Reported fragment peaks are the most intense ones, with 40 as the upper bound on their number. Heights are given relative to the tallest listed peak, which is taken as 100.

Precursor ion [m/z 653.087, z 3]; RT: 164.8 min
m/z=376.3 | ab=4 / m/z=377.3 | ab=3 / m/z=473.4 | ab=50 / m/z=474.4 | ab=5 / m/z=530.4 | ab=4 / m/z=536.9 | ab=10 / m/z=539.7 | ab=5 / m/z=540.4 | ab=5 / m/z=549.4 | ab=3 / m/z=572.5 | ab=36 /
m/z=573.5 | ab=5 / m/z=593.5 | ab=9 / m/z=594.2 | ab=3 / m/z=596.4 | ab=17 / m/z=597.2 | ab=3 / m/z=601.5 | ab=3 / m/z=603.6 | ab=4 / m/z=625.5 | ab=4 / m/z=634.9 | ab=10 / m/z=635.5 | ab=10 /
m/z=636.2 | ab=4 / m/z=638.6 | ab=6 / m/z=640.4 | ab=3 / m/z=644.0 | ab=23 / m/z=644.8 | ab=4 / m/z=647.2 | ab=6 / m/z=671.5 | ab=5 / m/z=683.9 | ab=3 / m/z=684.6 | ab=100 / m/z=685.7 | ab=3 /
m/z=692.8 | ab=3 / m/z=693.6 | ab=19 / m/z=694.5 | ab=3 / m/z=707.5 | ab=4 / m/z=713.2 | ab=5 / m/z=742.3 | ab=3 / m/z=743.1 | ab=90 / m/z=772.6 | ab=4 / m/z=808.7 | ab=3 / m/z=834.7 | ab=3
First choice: (tmt)-FALDVLAILTVVPK(tmt)
Estimated probability: 0.90
PTMs: a TMT 6/10/11-plex tag on the N-terminus and a TMT 6/10/11-plex tag on K14; Molecular formula: C89[13C]8H163N17[15N]2O22; Theoretical neutral mass: 1956.2429 Da; Matched intensity: 76%; Source protein: DDB1- and CUL4-associated factor 1 (DCAF1, Q9Y4B6); Taxon: Homo sapiens; Residues the ladder does not order: F1-I8
What each peak is: 684.6 -> b11-18(2+), 743.1 -> b12(2+), 473.4 -> y2, 572.5 -> y3, 644.0 -> b10(2+), 693.6 -> b11(2+), 536.9 -> b8(2+), 634.9 -> b10-18(2+), 593.5 -> b9(2+), 573.5 -> y3 13C, 474.4 -> y2 13C, 671.5 -> y4, 376.3 -> y1, 772.6 -> y5

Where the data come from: Material from Homo sapiens was analysed. enzyme=trypsin. Mass spectrometer: Orbitrap Fusion Lumos. Fragmentation method: CID. Fragments were measured at unit resolution, so match them within 0.5 m/z.